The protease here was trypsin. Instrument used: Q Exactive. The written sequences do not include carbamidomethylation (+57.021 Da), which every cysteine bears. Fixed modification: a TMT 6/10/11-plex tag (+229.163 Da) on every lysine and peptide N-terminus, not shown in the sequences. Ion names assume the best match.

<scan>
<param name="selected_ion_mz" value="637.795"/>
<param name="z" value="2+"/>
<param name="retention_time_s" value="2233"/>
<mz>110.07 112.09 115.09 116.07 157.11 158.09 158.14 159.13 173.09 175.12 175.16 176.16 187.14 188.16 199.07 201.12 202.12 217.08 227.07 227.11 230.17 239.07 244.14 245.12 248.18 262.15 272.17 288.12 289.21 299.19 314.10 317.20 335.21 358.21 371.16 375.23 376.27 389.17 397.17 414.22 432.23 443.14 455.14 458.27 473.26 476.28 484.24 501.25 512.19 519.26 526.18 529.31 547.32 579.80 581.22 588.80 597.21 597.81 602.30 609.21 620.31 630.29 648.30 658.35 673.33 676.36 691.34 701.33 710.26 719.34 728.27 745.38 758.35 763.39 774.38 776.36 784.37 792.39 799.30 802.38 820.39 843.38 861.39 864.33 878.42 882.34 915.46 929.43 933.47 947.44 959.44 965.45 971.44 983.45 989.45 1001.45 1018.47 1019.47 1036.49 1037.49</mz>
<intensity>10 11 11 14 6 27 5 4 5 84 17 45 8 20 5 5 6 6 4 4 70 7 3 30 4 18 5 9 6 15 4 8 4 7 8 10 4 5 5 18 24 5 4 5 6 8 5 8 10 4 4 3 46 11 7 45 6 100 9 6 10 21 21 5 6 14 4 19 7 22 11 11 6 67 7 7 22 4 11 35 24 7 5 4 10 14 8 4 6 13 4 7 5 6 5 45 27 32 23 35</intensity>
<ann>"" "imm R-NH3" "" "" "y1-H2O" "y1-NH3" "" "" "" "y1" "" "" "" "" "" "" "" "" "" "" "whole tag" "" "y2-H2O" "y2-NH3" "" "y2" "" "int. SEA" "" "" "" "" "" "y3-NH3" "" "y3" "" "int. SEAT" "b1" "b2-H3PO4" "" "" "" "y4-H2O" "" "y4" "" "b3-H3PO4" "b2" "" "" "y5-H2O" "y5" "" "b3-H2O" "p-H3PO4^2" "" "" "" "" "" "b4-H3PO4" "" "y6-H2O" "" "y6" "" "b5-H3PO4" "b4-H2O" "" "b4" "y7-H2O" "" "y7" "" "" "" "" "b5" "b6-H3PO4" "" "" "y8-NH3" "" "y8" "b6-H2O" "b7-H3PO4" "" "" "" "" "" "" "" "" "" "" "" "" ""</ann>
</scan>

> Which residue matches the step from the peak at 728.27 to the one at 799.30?
The observed gap, 71.03, agrees with the residue mass of alanine (A), 71.04.

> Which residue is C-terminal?
That is arginine (R).

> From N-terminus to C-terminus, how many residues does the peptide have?
It has 9 residues.

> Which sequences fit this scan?
S[+79.9663]DSEATISR, 99%

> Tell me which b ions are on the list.
b1, b2, b4 and b5.